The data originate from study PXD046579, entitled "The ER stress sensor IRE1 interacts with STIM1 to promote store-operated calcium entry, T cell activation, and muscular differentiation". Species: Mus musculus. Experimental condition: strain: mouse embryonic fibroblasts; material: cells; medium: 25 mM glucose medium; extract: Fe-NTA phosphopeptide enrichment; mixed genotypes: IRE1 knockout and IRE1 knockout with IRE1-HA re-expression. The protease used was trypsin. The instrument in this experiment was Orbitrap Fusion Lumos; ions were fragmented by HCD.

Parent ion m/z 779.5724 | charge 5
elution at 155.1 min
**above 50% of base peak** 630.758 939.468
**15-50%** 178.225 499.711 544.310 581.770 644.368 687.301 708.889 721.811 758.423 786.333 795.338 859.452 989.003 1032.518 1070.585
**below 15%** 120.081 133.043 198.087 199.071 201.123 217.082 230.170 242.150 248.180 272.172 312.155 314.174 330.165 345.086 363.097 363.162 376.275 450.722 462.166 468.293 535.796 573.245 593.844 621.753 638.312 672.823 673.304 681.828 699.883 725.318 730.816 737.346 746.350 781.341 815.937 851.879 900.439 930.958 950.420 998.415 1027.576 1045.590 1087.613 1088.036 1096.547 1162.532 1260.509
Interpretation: [TMT6plex]-RGS[Phospho]DASDFDISEIQSVC[Carbamidomethyl]SDVETVPQTHRPVPR
Match probability: 0.99
Alternatives: -
Calculated mass: 3892.8254 Da | Explained intensity: 91% | Bonds covered: 20 of 31 | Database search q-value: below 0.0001 | Source protein: Dystonin (Dst, Q91ZU6) | Organism: Mus musculus | Neutral mass: 3892.826 Da | Residues the ladder does not order: R1-D4, A5-D7, P24-R28, P29-V30, P31-R32
Explained peaks: b9^2 630.758, y16^2 939.468, y13^2 758.423, b11-H2O^2 721.811, b9-H3PO4^2 581.770, b7^2 499.711, y18^2 1032.518, y9-NH3 1070.585, y15^2 859.452, y12^2 708.889, y11^2 644.368, b12^2 795.338, b12-H2O^2 786.333, b10^2 687.301, y9^2 544.310, y17^2 989.003, b12-H3PO4^2 746.350, y14^2 815.937, y4 468.293, int(C[Carbamidomethyl]SD) 363.097, y19-NH3^2 1088.036, y9 1087.613, y16-NH3^2 930.958, b7-H3PO4^2 450.722, b8^2 573.245, y10^2 593.844, b11^2 730.816, y19^2 1096.547, b11-H3PO4^2 681.828, b9-H2O^2 621.753, b4^2 363.162, b15-H2O^2 950.420, b9-H3PO4 1162.532, int(ISE-H2O) 312.155, cleaved tag 230.170, y12-H2O^2 699.883, y9-NH3^2 535.796, b10-H3PO4^2 638.312, y2 272.172, C(cam) immonium 133.043, b9 1260.509, int(SE) 217.082, int(VC[Carbamidomethyl]SD) 462.166, b4 725.318, int(IS) 201.123, b4-H3PO4^2 314.174, int(C[Carbamidomethyl]SD-H2O) 345.086, b13^2 851.879, int(IQ) 242.150, int(ISE) 330.165, F immonium 120.081, int(SE-H2O) 199.071, b7 998.415, b7-H3PO4 900.439